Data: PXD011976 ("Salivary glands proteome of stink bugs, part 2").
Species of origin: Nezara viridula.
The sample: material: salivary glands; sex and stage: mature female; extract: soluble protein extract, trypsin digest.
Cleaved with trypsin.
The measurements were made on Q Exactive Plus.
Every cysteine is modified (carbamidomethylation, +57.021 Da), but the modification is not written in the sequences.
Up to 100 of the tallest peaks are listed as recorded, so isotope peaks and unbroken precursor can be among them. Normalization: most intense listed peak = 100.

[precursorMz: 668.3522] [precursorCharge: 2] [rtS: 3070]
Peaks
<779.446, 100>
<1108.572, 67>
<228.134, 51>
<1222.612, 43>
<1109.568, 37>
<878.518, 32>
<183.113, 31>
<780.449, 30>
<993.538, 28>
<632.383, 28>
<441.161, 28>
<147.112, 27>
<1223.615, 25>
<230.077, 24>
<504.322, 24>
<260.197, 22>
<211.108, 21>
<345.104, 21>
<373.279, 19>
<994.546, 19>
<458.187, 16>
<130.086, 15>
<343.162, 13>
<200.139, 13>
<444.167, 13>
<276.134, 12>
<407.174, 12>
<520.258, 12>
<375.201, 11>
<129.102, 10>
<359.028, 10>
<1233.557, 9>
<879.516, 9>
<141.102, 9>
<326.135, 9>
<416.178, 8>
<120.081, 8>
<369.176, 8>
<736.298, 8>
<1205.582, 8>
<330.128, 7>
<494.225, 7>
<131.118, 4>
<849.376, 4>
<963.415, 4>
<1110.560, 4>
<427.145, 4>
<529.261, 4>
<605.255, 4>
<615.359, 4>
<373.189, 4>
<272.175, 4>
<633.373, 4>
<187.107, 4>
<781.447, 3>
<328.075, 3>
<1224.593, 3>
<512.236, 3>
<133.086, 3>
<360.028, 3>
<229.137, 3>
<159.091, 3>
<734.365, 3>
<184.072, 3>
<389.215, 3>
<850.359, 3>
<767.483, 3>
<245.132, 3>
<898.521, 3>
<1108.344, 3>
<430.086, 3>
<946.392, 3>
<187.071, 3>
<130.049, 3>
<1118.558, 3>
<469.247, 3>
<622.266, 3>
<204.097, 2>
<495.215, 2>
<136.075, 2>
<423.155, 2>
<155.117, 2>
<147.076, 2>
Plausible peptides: {"INDDVFQMLIK": 0.99}
Mods: none
Precursor mass error: -0.4 ppm
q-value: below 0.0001
Organism: Nezara viridula
Stretches of unproven order: none
Peak labels: F immonium (120.081), y_1-H2O (129.102), y_1-NH3 (130.086), y_1 (147.112), a_2 (200.139), b_2-NH3 (211.108), b_2 (228.134), b_2 iso1 (229.137), internal ND (230.077), internal ML (245.132), y_2 (260.197), internal FQ (276.134), b_3-NH3 (326.135), internal DDV (330.128), b_3 (343.162), internal NDD (345.104), internal QML (373.189), y_3 (373.279), internal VFQ (375.201), internal FQM (407.174), b_4-NH3 (441.161), b_4 (458.187), y_4 (504.322), internal FQML (520.258), y_5-NH3 (615.359), y_5 (632.383), y_6 (779.446), y_6 iso1 (780.449), y_6 iso2 (781.447), y_7 (878.518), y_7 iso1 (879.516), b_8-NH3 (946.392), b_8 (963.415), y_8 (993.538), y_8 iso1 (994.546), y_9 (1108.572), y_9 iso1 (1109.568), y_10-NH3 (1205.582), y_10 (1222.612), y_10 iso1 (1223.615)